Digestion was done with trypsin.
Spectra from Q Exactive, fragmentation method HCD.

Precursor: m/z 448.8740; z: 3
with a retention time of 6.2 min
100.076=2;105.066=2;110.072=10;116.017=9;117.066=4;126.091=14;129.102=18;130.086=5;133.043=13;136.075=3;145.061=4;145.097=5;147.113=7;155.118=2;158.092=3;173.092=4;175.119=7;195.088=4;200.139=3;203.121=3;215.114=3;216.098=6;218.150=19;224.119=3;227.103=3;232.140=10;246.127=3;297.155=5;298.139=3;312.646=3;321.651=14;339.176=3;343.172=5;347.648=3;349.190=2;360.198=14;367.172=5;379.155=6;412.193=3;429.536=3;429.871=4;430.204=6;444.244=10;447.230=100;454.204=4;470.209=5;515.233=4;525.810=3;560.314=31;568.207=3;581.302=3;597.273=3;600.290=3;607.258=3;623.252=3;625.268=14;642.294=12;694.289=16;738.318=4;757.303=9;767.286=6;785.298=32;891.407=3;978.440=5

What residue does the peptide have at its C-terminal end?
Arginine, written R.

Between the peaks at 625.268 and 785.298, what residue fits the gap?
Difference 160.030, in line with cysteine (C) with carbamidomethylation (residue mass 160.031).

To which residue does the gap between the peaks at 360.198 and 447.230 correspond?
It works out to 87.032, which fits serine (S) (residue mass 87.032).

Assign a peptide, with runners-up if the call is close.
ATGHSGGGC(+57.02)ISQGR
Reliability: 99%

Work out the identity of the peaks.
175.119 → y1
232.140 → y2
360.198 → y3
447.230 → y4
224.119 → y4²⁺
560.314 → y5
891.407 → y9
978.440 → y10
173.092 → b2
367.172 → b4
454.204 → b5
625.268 → b8
785.298 → b9
158.092 → y1-NH3
215.114 → y2-NH3
343.172 → y3-NH3
430.204 → y4-NH3
607.258 → b8-H2O
767.286 → b9-H2O
145.097 → a2
339.176 → a4
597.273 → a8
757.303 → a9
117.066 → internal-SG-CO
145.061 → internal-SG
195.088 → internal-GH
216.098 → internal-SQ
110.072 → H immonium
133.043 → C(cam) immonium

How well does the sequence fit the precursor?
Calc. m/z 448.8740, error +0.1 ppm.

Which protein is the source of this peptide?
Ketosamine-3-kinase (FN3KRP, Q9HA64), residues 16 to 29.

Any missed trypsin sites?
There are none.